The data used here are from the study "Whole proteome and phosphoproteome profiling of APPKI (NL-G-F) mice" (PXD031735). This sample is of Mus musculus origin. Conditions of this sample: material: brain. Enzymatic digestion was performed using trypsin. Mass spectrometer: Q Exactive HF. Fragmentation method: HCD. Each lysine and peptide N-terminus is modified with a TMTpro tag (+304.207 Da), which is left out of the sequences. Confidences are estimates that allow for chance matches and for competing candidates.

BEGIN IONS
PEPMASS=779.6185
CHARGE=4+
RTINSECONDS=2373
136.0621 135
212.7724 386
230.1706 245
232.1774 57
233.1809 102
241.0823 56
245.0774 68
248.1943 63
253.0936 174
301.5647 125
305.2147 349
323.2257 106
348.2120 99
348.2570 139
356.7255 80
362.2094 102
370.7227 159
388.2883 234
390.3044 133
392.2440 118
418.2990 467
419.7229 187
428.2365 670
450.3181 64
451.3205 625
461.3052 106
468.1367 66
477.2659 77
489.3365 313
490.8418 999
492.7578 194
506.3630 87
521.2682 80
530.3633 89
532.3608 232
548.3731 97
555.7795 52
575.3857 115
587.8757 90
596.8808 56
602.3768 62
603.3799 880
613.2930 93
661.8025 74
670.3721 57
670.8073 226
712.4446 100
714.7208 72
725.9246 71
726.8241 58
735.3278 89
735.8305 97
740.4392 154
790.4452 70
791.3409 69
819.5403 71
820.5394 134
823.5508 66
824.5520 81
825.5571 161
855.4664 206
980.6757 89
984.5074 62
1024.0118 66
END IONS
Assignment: LANHDEGS(ph)DDEEEET(ph)PKK
Probability correct: 99%
Formula: C106[13C]21H204N26[15N]6O53P2
Monoisotopic mass: 3114.4253 Da
Intensity explained: 67%
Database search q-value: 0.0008
Source protein: Coiled-coil and C2 domain-containing protein 1A (Cc2d1a, Q8K1A6)
Observed mass: 3114.445 Da
Order not fixed by the main ion series: S8-T15, P16-K17
Labelled peaks:
mz,ion
490.84,y3++
603.38,b3
428.24,b5++
451.32,y1
418.30,b1
305.21,tag ion
489.34,b2
532.36,y4-H3PO4++
670.81,b10-H3PO4++
855.47,b5
492.76,b6++
419.72,b5-NH3++
253.09,int. HD
370.72,b4++
740.44,b4
390.30,a1
575.39,a3
362.21,b4-NH3++
712.44,a4
735.83,b11-H3PO4++ isotope
613.29,b9-H3PO4++
530.36,int. PK
735.33,b11-H3PO4++
980.68,y3
521.27,b7++
725.92,y7-H3PO4++
790.45,y8-H3PO4++
245.08,int. DE
984.51,b6
596.88,y5-H3PO4++
555.78,b8-H3PO4++